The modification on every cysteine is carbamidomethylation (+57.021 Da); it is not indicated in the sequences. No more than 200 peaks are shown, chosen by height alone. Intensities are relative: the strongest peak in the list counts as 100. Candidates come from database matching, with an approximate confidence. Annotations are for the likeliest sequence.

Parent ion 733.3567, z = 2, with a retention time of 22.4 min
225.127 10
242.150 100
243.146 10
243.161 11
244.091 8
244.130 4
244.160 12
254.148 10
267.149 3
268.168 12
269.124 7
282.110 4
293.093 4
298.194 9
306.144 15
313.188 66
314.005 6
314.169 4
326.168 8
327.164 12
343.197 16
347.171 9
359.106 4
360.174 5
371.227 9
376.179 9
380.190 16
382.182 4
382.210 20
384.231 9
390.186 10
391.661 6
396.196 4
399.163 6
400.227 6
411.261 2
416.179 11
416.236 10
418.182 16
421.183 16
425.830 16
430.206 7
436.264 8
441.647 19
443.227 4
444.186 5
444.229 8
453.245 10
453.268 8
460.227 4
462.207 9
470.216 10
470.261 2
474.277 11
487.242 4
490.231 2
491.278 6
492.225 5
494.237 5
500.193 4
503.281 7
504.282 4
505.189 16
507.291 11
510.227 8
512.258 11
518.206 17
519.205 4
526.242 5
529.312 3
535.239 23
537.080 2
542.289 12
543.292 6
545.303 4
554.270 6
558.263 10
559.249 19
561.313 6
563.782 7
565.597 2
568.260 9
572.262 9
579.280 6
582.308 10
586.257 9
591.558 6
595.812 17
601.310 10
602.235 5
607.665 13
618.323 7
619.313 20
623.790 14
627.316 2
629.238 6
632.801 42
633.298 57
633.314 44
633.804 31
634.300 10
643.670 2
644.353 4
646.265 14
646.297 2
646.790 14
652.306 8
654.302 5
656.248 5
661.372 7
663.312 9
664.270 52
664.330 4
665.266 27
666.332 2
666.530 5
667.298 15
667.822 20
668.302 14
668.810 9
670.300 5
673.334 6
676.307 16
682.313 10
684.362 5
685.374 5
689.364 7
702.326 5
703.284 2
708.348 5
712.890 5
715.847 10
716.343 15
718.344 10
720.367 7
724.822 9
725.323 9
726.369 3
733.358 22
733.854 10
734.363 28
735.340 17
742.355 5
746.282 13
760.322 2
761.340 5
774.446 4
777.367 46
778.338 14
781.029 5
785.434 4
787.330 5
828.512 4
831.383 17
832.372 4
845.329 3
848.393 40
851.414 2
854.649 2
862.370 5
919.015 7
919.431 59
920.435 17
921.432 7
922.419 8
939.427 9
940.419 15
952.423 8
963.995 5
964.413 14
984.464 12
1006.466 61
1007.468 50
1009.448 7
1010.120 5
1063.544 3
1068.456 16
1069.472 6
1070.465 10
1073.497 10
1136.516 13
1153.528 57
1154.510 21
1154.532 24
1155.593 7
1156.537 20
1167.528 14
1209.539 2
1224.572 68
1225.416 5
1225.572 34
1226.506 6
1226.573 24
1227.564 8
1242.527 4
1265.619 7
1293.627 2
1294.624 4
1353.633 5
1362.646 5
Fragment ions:
y3 421.18
y5 664.27
y6 777.37
y7 848.39
y8 919.43
y9 1006.47
y10 1153.53
y11 1224.57
b2 242.15
b3 313.19
b6 618.32
b7 689.36
y2-H2O 243.15
y2-NH3 244.13
y4-NH3 518.21
y5-H2O 646.27
y6-NH3 760.32
y10-NH3 1136.52
y10-H2O++ 568.26
y12-H2O++ 667.82
b2-NH3 225.13
b4-NH3 443.23
a7 661.37
precursor++ 733.36
int. EN 244.09
int. AFS 306.14
int. SAAI 343.20
int. QAF 347.17
y4-NH3 isotope 519.21
precursor++ isotope 733.85
y8 isotope 920.44
y8 2nd isotope 921.43
y9 isotope 1007.47
y10 isotope 1154.53
y11 isotope 1225.57
y11 2nd isotope 1226.57
Candidates:
1) LQAFSAAIENCNK - 99%
Mods: only the fixed ones
Formula: C62H100N18O21S
Monoisotopic mass: 1464.7031 Da
Precursor mass error: -2.9 ppm
Cleavages seen: 8 of 12
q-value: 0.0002
Order taken from the database: L1-Q2, E9-N10, C11-K13

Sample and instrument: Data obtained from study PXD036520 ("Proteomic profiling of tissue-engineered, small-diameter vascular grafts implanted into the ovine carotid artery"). Source organism: Ovis aries. Proteomic profiling of biodegradable small-diameter tissue-engineered vascular grafts explanted from the sheep carotid artery after long-term implantation, to find molecular signatures of graft remodelling or failure. Grafts are compared with intact contralateral carotid arteries from the same animals. The proteins were cleaved with trypsin. What were the spectra measured on? timsTOF Pro.